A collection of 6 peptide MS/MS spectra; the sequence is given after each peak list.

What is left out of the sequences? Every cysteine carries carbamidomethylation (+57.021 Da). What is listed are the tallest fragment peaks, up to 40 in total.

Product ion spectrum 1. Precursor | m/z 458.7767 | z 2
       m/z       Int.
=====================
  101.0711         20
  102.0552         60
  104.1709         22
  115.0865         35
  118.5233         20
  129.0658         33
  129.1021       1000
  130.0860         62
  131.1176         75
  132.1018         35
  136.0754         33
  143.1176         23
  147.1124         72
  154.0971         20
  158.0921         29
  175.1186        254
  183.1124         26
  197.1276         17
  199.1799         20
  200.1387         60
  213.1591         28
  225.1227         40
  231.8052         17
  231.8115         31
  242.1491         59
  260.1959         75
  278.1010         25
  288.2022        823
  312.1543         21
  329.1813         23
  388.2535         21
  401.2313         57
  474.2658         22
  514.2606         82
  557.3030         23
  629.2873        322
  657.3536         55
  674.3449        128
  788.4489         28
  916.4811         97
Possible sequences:
  KAESLQIK (0.90)
PTMs: none | Matched intensity: 39% | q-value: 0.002
Explained peaks: 147.1124 = y1; 260.1959 = y2; 388.2535 = y3; 788.4489 = y7; 200.1387 = b2; 329.1813 = b3; 657.3536 = b6; 129.1021 = y1-18; 130.0860 = y1-17; 183.1124 = b2-17; 312.1543 = b3-17; 101.0711 = Q immonium; 102.0552 = E immonium

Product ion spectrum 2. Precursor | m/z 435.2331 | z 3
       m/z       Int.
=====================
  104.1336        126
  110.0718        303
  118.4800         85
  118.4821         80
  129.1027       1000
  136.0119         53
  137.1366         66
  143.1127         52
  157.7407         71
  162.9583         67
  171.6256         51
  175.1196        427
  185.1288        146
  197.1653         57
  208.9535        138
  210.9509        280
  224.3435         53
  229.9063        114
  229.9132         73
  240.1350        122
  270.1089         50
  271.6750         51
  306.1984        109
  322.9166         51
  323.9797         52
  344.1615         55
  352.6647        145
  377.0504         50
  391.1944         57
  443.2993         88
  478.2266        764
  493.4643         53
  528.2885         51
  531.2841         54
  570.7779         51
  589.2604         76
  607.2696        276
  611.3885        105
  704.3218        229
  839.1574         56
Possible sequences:
  KIKETPESSER (0.99)
PTMs: none | Matched intensity: 34% | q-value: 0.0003
Explained peaks: 175.1196 = y1; 391.1944 = y3; 478.2266 = y4; 607.2696 = y5; 704.3218 = y6; 352.6647 = y6^2; 589.2604 = y5-18

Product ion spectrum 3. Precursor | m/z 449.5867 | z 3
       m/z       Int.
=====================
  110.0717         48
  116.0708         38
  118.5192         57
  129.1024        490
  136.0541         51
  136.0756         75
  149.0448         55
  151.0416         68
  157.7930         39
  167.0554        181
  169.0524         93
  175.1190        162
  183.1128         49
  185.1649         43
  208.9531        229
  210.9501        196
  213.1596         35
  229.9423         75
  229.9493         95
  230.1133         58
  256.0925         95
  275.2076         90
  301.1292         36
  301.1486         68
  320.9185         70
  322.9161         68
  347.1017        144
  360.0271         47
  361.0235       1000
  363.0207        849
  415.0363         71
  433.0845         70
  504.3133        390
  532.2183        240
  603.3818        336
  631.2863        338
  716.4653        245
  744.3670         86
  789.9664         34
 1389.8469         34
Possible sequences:
  GKDCAVIVTQKK (0.99)
PTMs: only the fixed ones | Matched intensity: 38% | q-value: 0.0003
Explained peaks: 275.2076 = y2; 504.3133 = y4; 603.3818 = y5; 716.4653 = y6; 301.1486 = b3; 532.2183 = b5; 631.2863 = b6; 744.3670 = b7; 129.1024 = y1-18; 347.1017 = internal-DCA

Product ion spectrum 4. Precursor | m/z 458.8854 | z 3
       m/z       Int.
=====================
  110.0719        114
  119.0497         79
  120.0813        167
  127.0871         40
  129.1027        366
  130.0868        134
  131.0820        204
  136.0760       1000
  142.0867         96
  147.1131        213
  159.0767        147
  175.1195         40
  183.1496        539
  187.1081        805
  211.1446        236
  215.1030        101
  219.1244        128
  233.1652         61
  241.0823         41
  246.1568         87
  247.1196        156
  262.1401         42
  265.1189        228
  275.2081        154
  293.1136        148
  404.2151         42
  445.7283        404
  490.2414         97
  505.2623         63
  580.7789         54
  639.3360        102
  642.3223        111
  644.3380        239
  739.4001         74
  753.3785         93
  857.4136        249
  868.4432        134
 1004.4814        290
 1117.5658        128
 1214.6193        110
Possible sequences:
  DVYEEDSYVKK (0.99)
PTMs: none | Matched intensity: 42% | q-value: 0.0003
Explained peaks: 147.1131 = y1; 275.2081 = y2; 739.4001 = y6; 868.4432 = y7; 580.7789 = y9^2; 215.1030 = b2; 129.1027 = y1-18; 130.0868 = y1-17; 490.2414 = y8-18^2; 187.1081 = a2; 136.0760 = Y immonium

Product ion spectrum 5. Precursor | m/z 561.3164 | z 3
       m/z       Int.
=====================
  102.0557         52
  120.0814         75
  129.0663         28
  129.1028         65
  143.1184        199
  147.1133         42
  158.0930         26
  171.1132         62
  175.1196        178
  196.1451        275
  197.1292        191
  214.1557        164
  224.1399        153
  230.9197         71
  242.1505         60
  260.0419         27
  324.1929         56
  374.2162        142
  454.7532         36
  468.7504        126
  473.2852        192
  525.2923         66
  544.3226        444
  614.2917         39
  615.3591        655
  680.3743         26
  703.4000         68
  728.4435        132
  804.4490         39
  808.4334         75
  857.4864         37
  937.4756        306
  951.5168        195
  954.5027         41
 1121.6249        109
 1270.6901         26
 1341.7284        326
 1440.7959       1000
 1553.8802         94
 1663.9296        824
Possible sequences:
  QLVAREQEIAAVQAR (0.99)
PTMs: none | Matched intensity: 69% | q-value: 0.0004
Explained peaks: 175.1196 = y1; 374.2162 = y3; 473.2852 = y4; 544.3226 = y5; 615.3591 = y6; 728.4435 = y7; 857.4864 = y8; 1270.6901 = y11; 1341.7284 = y12; 1440.7959 = y13; 1553.8802 = y14; 242.1505 = b2; 954.5027 = b8; 158.0930 = y1-17; 224.1399 = b2-18; 324.1929 = b3-17; 680.3743 = b6-17; 808.4334 = b7-17; 937.4756 = b8-17; 468.7504 = b8-18^2; 525.2923 = b9-18^2; 214.1557 = a2; 143.1184 = internal-VA-28; 171.1132 = internal-VA; 102.0557 = E immonium

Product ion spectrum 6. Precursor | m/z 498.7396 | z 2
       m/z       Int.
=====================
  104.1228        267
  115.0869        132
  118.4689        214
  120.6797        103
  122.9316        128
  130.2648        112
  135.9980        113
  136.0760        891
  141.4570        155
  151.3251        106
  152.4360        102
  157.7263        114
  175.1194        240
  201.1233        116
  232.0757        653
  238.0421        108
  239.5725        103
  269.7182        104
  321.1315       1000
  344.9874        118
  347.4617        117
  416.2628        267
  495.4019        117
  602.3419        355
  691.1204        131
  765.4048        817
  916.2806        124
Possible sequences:
  ACYWGAIR (0.99)
PTMs: only the fixed ones | Matched intensity: 47% | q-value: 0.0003
Explained peaks: 175.1194 = y1; 416.2628 = y4; 602.3419 = y5; 765.4048 = y6; 232.0757 = b2; 136.0760 = Y immonium

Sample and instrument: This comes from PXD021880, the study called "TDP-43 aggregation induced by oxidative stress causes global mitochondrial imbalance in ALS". Sampled organism(s): Mus musculus. Digested with trypsin. Measurements were performed with Q Exactive HF as the instrument. Fragment m/z values are singly charged equivalents where a charge could be assigned, and as recorded otherwise.